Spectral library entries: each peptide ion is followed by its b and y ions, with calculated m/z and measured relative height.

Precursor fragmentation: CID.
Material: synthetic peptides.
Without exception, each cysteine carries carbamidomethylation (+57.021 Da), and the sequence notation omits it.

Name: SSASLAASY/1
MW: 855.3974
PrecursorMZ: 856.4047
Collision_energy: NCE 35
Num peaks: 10
269.113 2 y2
340.150 2 y3
411.187 9 y4
446.225 18 b5
517.262 48 b6
524.271 14 y5
588.299 85 b7
611.304 12 y6
675.331 100 b8
682.341 8 y7

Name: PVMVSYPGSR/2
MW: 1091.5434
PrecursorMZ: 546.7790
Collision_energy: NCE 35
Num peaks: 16
175.119 1 y1
197.128 26 b2
319.172 2 y3
328.169 25 b3
416.225 34 y4
427.237 25 b4
448.718 8 y8++
498.253 2 y9++
514.269 18 b5
579.289 24 y5
666.321 73 y6
677.333 8 b6
765.389 47 y7
831.407 1 b8
896.429 100 y8
995.498 6 y9

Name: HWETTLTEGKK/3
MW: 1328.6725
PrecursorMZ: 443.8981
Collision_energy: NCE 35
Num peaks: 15
281.663 22 y5++
324.146 9 b2
332.229 22 y3
338.205 17 y6++
435.211 35 b7++
461.272 35 y4
503.774 9 y9++
528.243 13 b9++
554.236 9 b4
562.320 100 y5
592.291 9 b10++
596.814 48 y10++
655.283 96 b5
675.404 22 y6
768.367 17 b6

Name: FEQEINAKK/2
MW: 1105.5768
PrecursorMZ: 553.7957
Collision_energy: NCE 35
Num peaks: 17
230.648 3 y4++
275.208 6 y2
277.118 42 b2
346.245 8 y3
405.177 13 b3
415.740 34 y7++
460.288 34 y4
480.743 23 b8++
534.219 18 b4
573.372 36 y5
647.304 10 b5
702.414 56 y6
761.346 4 b6
830.473 100 y7
832.384 13 b7
959.516 8 y8
960.479 10 b8

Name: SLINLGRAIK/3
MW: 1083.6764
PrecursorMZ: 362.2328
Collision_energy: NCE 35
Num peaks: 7
201.123 45 b2
272.682 1 y5++
314.207 3 b3
329.224 1 y6++
386.245 30 y7++
442.787 100 y8++
499.329 4 y9++

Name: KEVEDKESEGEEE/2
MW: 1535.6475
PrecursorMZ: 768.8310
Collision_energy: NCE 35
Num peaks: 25
357.213 9 b3
406.146 6 y3
463.167 16 y4
473.230 3 b8++
486.256 16 b4
526.207 3 y9++
537.751 6 b9++
566.262 9 b10++
592.210 3 y5
601.283 50 b5
630.783 41 b11++
679.242 9 y6
695.304 100 b12++
704.784 19 y12++
729.378 25 b6
858.420 9 b7
936.379 62 y8
945.452 6 b8
1051.406 41 y9
1074.495 34 b9
1131.516 6 b10
1180.449 44 y10
1260.559 25 b11
1279.517 31 y11
1408.560 16 y12

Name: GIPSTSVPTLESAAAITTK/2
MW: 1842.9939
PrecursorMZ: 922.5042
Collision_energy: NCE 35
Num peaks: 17
349.208 2 y3
533.329 1 y5
604.366 2 y6
642.346 12 b7
675.404 2 y7
762.436 4 y8
837.451 99 y17++
891.478 6 y9
893.993 1 y18++
953.530 2 b10
1004.562 2 y10
1082.573 2 b11
1202.663 100 y12
1301.731 6 y13
1388.763 6 y14
1489.811 1 y15
1495.800 3 b16

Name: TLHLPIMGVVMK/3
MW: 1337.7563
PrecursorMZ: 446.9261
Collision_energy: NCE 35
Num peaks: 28
147.113 3 y1
215.139 3 b2
233.145 5 b4++
238.649 2 y4++
267.159 5 y5++
278.153 4 y2
281.671 9 b5++
332.680 50 y6++
338.213 45 b6++
352.198 5 b3
377.222 20 y3
389.222 2 y7++
403.733 40 b7++
432.244 8 b8++
437.748 13 y8++
465.282 7 b4
476.290 8 y4
481.778 12 b9++
494.290 1 y9++
531.312 7 b10++
533.312 100 y5
562.335 26 b5
596.833 2 b11++
664.352 65 y6
675.419 44 b6
777.436 1 y7
806.459 6 b7
863.481 3 b8

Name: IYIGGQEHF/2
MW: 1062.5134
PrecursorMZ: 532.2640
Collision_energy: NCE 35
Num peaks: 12
277.155 56 b2
390.239 11 b3
394.190 16 y7++
432.188 2 y3
447.260 4 b4
449.725 4 b8++
475.722 5 y8++
504.282 1 b5
617.268 10 y5
674.289 54 y6
787.373 100 y7
950.437 5 y8

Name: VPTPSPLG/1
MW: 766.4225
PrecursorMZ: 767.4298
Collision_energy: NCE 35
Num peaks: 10
286.176 63 y3
298.176 4 b3
373.208 8 y4
395.229 14 b4
470.261 100 y5
482.261 29 b5
571.309 28 y6
579.314 1 b6
668.361 33 y7
692.398 33 b7

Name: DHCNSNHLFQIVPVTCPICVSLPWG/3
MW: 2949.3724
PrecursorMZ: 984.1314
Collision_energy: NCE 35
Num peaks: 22
359.171 16 y3
563.230 2 b9++
627.259 16 b10++
683.802 41 b11++
733.336 100 b12++
818.387 2 y7
831.396 10 b14++
881.920 4 b15++
931.471 2 y8
961.935 6 b16++
1028.523 6 y9
1067.004 10 b18++
1125.453 2 b9
1147.019 4 b19++
1188.554 4 y10
1196.553 18 b20++
1240.069 8 b21++
1289.602 6 y11
1296.611 57 b22++
1465.664 8 b12
1485.723 39 y13
1584.791 4 y14

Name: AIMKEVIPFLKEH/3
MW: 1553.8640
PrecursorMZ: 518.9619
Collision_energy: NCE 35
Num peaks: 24
156.077 2 y1
185.128 2 b2
285.119 2 y2
336.691 2 b6++
385.713 100 y6++
393.233 2 b7++
413.214 8 y3
441.760 3 b8++
442.255 6 y7++
444.264 2 b4
491.790 2 y8++
526.298 13 y4
556.311 4 y9++
573.307 4 b5
620.358 5 y10++
635.883 1 b11++
672.375 41 b6
673.367 30 y5
685.879 27 y11++
700.405 6 b12++
770.420 54 y6
785.459 49 b7
882.512 1 b8
1029.580 1 b9

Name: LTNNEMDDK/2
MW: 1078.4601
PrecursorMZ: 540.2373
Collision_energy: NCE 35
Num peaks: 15
215.139 11 b2
262.140 15 y2
377.167 9 y3
433.171 5 y7++
443.225 2 b4
483.695 100 y8++
508.207 27 y4
572.267 4 b5
637.250 7 y5
703.308 2 b6
751.293 10 y6
818.335 14 b7
865.336 62 y7
933.362 4 b8
966.383 13 y8

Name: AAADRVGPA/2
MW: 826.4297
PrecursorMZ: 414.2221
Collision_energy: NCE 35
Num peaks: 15
143.081 24 b2
187.108 20 y2
214.119 7 b3
244.129 21 y3
329.146 4 b4
343.198 50 y4
369.698 10 b8++
378.704 17 y8++
485.247 15 b5
499.299 7 y5
584.315 28 b6
614.326 23 y6
641.337 23 b7
685.363 100 y7
756.400 2 y8